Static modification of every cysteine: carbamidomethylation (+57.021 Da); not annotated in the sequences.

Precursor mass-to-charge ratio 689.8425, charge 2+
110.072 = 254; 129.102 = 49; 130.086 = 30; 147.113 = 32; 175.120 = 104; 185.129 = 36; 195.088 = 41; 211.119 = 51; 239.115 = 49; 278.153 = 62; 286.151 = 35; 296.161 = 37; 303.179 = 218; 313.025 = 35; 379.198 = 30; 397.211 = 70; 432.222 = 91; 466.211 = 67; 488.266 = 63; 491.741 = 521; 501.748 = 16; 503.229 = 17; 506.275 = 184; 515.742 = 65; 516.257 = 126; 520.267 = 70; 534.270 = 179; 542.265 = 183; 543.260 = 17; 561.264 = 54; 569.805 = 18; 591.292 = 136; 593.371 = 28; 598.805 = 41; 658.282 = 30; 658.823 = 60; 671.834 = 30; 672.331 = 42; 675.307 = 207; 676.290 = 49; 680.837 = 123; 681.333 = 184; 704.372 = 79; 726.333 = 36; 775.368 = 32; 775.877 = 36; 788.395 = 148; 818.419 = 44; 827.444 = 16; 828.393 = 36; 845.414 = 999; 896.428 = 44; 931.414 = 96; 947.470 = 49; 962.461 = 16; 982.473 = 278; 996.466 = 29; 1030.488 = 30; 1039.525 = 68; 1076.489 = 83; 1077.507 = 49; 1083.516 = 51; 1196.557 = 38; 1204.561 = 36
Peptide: [Gln->pyro-Glu]-QALTHGLNEEQR
Certainty: very strong
Modified residues: cyclisation to pyroglutamate on the N-terminus
Theoretical neutral mass: 1377.6637 Da
Precursor error: +4.9 ppm
Bonds covered: 10 of 11
Protein: Importin-7 (IPO7, O95373)
Position in protein: 978-989
Protein's organism: Homo sapiens
Precursor neutral mass: 1377.670 Da
Fragment assignments:
y1+ 175.120
y2+ 303.179
y3+ 432.222
y4+ 561.264
y5+ 675.307
y6+ 788.395
y7+ 845.414
y8+ 982.473
y8++ 491.741
y9+ 1083.516
y9++ 542.265
y10++ 598.805
b3+ 296.161
b4+ 397.211
b5+ 534.270
b6+ 591.292
b7+ 704.372
b8+ 818.419
b9+ 947.470
b11+ 1204.561
y2-NH3+ 286.151
y4-H2O+ 543.260
y5-NH3+ 658.282
y7-NH3+ 828.393
b3-H2O+ 278.153
b4-H2O+ 379.198
b5-H2O+ 516.257
a5+ 506.275
p-H2O++ 680.837
p-NH3++ 681.333
int(AL) 185.129
int(HG) 195.088
int(TH-CO) 211.119
int(TH) 239.115
imm H 110.072

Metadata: Species sampled: Homo sapiens. Fragmentation was carried out by HCD.